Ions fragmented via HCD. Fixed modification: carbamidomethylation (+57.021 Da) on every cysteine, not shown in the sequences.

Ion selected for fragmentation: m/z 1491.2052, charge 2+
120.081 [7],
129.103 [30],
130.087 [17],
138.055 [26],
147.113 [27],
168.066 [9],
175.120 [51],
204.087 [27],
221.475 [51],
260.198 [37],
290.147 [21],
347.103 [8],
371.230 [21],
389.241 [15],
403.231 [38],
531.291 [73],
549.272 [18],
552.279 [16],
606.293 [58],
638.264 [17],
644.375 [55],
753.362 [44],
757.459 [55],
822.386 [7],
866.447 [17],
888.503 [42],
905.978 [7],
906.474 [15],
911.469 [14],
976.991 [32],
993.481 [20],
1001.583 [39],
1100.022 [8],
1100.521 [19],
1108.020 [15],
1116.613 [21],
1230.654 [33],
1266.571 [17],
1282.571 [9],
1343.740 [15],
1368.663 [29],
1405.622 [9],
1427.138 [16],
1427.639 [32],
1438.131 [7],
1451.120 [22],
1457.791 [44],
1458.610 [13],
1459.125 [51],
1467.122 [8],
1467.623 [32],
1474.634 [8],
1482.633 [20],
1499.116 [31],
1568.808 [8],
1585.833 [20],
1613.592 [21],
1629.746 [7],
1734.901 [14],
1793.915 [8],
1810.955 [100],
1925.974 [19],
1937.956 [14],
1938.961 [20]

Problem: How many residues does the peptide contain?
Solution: Peptide length = 26 residues.

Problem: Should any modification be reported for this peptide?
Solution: No, none.

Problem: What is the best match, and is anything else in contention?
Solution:
* SISSMSENGYDPQQNLNDLMLLQLDR (prob. 0.99)

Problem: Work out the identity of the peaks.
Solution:
y1 +R	175.12
y2 +D	290.15
y3 +L	403.23
y4 +Q	531.29
y5 +L	644.38
y6 +L	757.46
y7 +M	888.50
y8 +L	1001.58
y9 +D	1116.61
y10 +N	1230.65
y11 +L	1343.74
y12 +N	1457.79
y13 +Q	1585.83
y15 +PQ	1810.96
y15(2+)	905.98
y16 +D	1925.97
y13-17	1568.81
y15-17	1793.92

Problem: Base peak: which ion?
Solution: For m/z 1810.955, the assignment is y15: the last 15 residues (PQQNLNDLMLLQLDR), charge 1+.